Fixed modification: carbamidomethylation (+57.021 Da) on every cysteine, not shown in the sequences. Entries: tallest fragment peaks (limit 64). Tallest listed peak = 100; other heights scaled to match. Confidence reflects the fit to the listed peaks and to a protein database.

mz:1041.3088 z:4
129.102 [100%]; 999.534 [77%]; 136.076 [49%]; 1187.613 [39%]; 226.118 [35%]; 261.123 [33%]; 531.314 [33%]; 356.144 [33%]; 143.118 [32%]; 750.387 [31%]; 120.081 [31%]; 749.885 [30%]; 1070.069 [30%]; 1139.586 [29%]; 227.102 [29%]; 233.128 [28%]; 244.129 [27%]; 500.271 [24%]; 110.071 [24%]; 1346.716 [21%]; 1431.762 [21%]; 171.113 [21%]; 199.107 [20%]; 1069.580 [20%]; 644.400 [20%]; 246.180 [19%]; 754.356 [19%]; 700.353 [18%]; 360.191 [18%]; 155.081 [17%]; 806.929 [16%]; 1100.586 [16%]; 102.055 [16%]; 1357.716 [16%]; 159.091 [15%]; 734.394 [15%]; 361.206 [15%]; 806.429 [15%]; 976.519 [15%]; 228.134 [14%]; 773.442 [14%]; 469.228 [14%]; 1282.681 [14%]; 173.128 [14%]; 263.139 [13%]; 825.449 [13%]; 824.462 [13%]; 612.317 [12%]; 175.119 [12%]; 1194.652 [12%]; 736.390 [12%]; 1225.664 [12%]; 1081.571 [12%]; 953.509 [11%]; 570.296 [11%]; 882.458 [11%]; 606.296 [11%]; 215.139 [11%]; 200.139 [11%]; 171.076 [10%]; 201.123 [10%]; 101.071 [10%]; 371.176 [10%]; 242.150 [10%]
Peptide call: DKAGPHKEIYPYVIQELRPTLNELGISTPEELGLDKV (98%)
Elemental formula: C188H301N47O59; Theoretical neutral mass: 4161.1998 Da; Precursor mass error: +1.5 ppm; Matched intensity: 75%; Cleavages seen: 20 of 36; Protein's organism: Homo sapiens; Precursor neutral mass: 4161.206 Da
Identified fragments: immonium Q 101.07 | immonium E 102.06 | immonium H 110.07 | immonium Y 136.08 | int LG-28 143.12 | int GP 155.08 | int LG 171.11 | int IS-28 173.13 | int PT 199.11 | int KA 200.14 | int IS 201.12 | int TL 215.14 | b2-18 226.12 | b2-17 227.10 | int LN 228.13 | int YP-28 233.13 | int IQ 242.15 | b2 244.13 | y2 246.18 | int YP 261.12 | int YV 263.14 | int PEE 356.14 | int PYV 360.19 | y3 361.21 | int PEEL 469.23 | y9^2 500.27 | y5 531.31 | b10^2 570.30 | b6 606.30 | y6 644.40 | b12^2 700.35 | b7 734.39 | b13^2 749.89 | b13^2 iso1 750.39 | y7 773.44 | b14^2 806.43 | b14^2 iso1 806.93 | b9 976.52 | y9 999.53 | b18^2 1069.58 | y10 1100.59 | b10 1139.59 | y11 1187.61 | y12-18 1282.68 | b23^2 1346.72 | y13 1357.72 | b25^2 1431.76

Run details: The biological material was derived from Homo sapiens. Nuclear protein extracts of untreated PBMCs, split into four fractions, digested and analysed by LC-MS/MS on a Q Exactive high-resolution mass spectrometer. Sample details: material: peripheral blood mononuclear cells; treatment: untreated control; extract: nuclear proteins; method: Q Exactive LC-MS/MS. The fragmentation method was HCD.